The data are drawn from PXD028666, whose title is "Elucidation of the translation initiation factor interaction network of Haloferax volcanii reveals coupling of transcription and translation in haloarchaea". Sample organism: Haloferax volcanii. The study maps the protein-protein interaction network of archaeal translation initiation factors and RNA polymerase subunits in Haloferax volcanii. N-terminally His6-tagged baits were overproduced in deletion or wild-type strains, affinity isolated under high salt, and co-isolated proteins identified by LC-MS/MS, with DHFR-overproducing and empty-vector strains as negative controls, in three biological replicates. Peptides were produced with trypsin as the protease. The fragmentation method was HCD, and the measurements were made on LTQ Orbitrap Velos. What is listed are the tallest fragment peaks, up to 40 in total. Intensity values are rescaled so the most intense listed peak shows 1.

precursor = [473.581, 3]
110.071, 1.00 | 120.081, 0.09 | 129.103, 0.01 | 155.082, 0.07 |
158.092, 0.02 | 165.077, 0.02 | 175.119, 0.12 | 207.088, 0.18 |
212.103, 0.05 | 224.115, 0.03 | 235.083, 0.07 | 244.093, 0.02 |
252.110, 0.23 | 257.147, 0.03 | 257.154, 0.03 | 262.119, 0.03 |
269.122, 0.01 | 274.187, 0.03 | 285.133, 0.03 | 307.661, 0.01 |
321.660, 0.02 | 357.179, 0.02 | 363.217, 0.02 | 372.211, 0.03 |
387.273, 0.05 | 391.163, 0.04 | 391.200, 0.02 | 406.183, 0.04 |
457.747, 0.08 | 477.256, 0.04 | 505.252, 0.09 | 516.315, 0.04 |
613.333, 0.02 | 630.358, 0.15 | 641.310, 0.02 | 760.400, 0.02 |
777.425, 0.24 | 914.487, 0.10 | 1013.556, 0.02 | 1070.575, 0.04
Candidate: HNPGVHFNELVR
Confidence: 0.99
Lower-ranked matches: n/a
Chemical formula: C63H95N21O17
Cleavages seen: 10 of 11
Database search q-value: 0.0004
Protein: Winged helix-turn-helix transcriptional regulator (FQA18_15905, A0A558G7F8)
Residues: 14-25
Protein's organism: Haloferax volcanii
Residues the ladder does not order: H1-N2
Interpreted peaks:
- y1, 175.119
- y2, 274.187
- y3, 387.273
- y4, 516.315
- y5, 630.358
- y6, 777.425
- y7, 914.487
- y7²⁺, 457.747
- y8, 1013.556
- y9, 1070.575
- b2, 252.110
- b4, 406.183
- b5, 505.252
- b6²⁺, 321.660
- y1-NH3, 158.092
- y5-NH3, 613.333
- y6-NH3, 760.400
- b2-NH3, 235.083
- a2, 224.115
- a5, 477.256
- internal-PG, 155.082
- internal-NP, 212.103
- internal-NE, 244.093
- internal-FN, 262.119
- internal-HF, 285.133
- internal-NEL, 357.179
- internal-FNE, 391.163
- imm H, 110.071
- imm F, 120.081